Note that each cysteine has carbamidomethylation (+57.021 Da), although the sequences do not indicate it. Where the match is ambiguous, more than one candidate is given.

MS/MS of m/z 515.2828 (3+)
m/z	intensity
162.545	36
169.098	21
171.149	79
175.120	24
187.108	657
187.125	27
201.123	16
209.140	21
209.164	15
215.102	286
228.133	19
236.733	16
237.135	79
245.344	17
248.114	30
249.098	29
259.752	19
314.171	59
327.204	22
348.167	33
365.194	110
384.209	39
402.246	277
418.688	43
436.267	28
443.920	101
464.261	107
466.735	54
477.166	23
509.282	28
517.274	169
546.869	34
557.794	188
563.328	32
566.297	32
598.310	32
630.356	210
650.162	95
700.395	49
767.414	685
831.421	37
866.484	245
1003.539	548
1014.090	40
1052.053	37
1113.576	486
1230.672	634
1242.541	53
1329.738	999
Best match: DVVVQHVHIDGLGR
Confidence: 99%
PTMs: none
Formula: C67H110N22O20
Matched intensity: 80%
Backbone bonds with an ion: 10 of 13
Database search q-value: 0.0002
Source protein: Sorting and assembly machinery component 50 homolog A (samm50, A0A6P6JEM8)
Location: 44-57
Measured neutral mass: 1542.827 Da
Stretches of unproven order: D1-V2, G11-G13
Matched peaks:
- y12, 1329.738
- y7, 767.414
- a2, 187.108
- y11, 1230.672
- y9, 1003.539
- b2, 215.102
- y4, 402.246
- y8, 866.484
- y6, 630.356
- y10-NH3++, 557.794
- y5, 517.274
- internal VQH, 365.194
- internal VVQH, 464.261
- y12+++, 443.920
- internal HV, 237.135
- b3, 314.171
- y7++, 384.209
- y10++, 566.297
- parent-H2O+++, 509.282
- y1, 175.120
- internal VVQ, 327.204
- internal HV-CO, 209.140
- internal VQ, 228.133

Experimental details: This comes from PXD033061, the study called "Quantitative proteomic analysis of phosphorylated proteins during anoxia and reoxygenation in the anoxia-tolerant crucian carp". Sample species: Carassius carassius. The protein sample was treated with trypsin for digestion. Measurements were performed with Q Exactive as the instrument.